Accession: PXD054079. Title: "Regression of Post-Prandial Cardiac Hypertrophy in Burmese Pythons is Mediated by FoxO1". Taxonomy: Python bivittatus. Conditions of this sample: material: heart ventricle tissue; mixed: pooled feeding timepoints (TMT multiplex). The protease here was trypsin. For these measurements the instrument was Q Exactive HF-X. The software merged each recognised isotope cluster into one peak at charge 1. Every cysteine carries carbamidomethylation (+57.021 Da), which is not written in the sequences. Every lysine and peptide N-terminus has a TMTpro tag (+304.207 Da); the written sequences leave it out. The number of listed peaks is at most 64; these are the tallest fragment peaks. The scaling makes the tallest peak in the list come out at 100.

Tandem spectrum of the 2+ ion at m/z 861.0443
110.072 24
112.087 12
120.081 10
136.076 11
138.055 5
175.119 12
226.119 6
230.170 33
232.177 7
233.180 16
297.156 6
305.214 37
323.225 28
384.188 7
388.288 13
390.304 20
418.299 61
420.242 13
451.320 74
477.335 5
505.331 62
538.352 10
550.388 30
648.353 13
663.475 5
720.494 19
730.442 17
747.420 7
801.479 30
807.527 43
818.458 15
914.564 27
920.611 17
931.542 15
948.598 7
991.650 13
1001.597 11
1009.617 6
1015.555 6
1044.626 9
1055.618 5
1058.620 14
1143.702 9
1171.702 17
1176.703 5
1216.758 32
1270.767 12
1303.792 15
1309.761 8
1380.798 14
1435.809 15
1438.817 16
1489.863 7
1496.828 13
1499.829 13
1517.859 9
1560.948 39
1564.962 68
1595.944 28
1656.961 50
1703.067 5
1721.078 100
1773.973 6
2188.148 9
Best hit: LSPQAISGIVK
Confidence: near certain
Runners-up: n/a
Molecular formula: C66[13C]14H139N15[15N]4O21 | Calculated mass: 1720.0744 Da | Mass error: -0.2 ppm | Share of listed intensity explained: 54% | Observed mass: 1720.074 Da
Peak assignments: internal PQ 226.119 | internal PQA 297.156 | cleaved tag 305.214 | internal SPQA 384.188 | a1 390.304 | b1 418.299 | y1 451.320 | a2 477.335 | b2 505.331 | y2 550.388 | y3 663.475 | y4 720.494 | b4 730.442 | b5 801.479 | y5 807.527 | b6 914.564 | y6 920.611 | y7 991.650 | b7 1001.597 | b8 1058.620 | a9 1143.702 | b9 1171.702 | y9 1216.758 | b10 1270.767 | y10 1303.792 | parent 1721.078